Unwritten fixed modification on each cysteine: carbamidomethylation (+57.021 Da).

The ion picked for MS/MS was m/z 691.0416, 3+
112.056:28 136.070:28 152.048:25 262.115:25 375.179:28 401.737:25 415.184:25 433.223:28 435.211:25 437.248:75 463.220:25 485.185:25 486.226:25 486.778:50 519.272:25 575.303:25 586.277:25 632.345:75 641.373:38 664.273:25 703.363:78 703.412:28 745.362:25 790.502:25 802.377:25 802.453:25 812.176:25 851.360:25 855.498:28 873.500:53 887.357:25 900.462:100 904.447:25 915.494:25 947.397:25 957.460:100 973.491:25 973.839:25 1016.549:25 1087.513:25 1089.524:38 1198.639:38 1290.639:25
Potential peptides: unassigned
Neutral mass: 2070.103 Da

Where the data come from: Taxonomy: Escherichia coli. Recorded for this sample: extract: phosphopeptide enrichment. Digestion protease: trypsin. MS used: TripleTOF 5600.